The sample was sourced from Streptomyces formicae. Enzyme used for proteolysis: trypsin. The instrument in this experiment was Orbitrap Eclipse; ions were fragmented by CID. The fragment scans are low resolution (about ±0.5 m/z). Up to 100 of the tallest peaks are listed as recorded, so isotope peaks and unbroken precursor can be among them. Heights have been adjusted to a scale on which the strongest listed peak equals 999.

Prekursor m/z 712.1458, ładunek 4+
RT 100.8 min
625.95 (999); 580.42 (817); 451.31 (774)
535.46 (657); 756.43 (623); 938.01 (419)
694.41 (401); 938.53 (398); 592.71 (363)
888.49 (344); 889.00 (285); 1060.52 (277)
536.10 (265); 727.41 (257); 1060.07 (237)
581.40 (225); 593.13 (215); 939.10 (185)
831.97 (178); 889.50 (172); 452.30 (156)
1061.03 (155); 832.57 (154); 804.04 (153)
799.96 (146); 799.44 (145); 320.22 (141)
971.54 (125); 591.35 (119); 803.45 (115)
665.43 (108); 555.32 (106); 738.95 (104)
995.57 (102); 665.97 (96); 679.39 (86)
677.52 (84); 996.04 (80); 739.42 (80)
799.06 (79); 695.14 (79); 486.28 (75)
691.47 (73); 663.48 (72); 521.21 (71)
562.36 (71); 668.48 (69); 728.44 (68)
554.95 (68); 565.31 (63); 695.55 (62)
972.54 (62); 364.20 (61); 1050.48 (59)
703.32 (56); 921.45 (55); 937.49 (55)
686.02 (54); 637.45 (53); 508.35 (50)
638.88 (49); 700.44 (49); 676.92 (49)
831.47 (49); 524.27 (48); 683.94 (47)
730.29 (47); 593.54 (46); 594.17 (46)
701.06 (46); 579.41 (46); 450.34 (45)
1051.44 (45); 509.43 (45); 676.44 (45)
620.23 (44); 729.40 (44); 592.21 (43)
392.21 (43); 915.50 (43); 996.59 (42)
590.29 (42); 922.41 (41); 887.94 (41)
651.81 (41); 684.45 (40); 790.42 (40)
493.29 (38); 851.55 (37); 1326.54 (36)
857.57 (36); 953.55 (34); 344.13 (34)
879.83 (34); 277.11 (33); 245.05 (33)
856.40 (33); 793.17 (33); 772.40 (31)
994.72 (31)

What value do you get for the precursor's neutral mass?
Applying (m/z − 1.00728) × 4 yields 2844.554 Da.

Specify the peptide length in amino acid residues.
The peptide is 16 residues long.

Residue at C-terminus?
Lysine, i.e. K.

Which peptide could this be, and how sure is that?
[+304.2071]-ANFK[+304.2071]PYFEGLVDEFEK[+304.2071] (high)

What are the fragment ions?
451.31 y1 | 452.30 y1 isotope | 535.46 b4^2 | 562.36 y2-H2O | 580.42 y2 | 581.40 y2 isotope | 637.45 b3 | 665.43 b6^2 | 727.41 y3 | 728.44 y3 isotope | 738.95 b7^2 | 803.45 b8^2 | 856.40 y4 | 888.49 b10^2 | 938.01 b11^2 | 953.55 y5-H2O | 971.54 y5 | 972.54 y5 isotope | 995.57 b12^2 | 1060.52 b13^2

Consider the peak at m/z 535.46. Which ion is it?
m/z 535.46 represents b4^2, namely the first 4 residues (ANFK), charge 2+.

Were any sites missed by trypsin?
No.

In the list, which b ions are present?
b3, b4, b6, b7, b8, b10, b11, b12 and b13.